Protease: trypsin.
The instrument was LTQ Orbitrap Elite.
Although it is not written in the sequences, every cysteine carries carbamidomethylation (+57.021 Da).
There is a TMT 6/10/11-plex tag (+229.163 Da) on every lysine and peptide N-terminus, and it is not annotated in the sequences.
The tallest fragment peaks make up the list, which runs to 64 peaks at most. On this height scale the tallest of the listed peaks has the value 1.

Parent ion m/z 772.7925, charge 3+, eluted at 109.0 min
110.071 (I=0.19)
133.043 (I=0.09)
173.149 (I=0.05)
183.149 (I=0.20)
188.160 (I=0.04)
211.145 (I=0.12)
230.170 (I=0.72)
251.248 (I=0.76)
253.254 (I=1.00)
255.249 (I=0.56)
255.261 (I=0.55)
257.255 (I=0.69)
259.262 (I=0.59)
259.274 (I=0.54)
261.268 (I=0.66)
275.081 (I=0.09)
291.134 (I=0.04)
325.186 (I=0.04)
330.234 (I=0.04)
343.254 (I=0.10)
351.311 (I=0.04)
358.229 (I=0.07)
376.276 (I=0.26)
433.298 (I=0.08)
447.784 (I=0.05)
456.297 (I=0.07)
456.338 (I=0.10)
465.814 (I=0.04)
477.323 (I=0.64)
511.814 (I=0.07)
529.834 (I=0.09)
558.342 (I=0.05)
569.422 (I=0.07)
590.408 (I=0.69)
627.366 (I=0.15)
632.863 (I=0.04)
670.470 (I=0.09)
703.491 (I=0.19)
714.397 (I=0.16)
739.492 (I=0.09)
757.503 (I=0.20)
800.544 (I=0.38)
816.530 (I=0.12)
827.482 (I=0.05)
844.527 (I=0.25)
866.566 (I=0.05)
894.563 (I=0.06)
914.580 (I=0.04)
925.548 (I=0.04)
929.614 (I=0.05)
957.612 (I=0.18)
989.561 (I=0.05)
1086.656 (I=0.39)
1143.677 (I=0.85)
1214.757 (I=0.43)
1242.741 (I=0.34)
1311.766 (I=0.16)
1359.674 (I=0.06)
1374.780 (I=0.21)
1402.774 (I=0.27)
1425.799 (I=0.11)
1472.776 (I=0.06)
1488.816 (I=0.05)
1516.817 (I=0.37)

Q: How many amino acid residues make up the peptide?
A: Peptide length = 14 residues.

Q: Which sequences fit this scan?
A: QKELEGVCNPIITK - 0.99

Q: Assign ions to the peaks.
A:
y1+ 376.276
y2+ 477.323
y3+ 590.408
y4+ 703.491
y5+ 800.544
y6+ 914.580
b1+ 358.229
b3+ 844.527
b4+ 957.612
b5+ 1086.656
b6+ 1143.677
b7+ 1242.741
b8+ 1402.774
b9+ 1516.817
a1+ 330.234
a3+ 816.530
a4+ 929.614
a7+ 1214.757
a8+ 1374.780
a9+ 1488.816
internal NPI 325.186
C(cam) immonium 133.043
cleaved tag 230.170

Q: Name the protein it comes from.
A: HSP70 (HSP70, Q5I2A7), residues 597 to 610; it is shared, with other genes numbering 3.

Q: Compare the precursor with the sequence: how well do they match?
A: The calculated m/z is 772.7903, so the error is +2.8 ppm.

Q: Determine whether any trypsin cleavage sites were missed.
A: It contains 1, located after K2.

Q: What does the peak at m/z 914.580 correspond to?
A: m/z 914.580 represents y6+, namely the last 6 residues (NPIITK), charge 1+.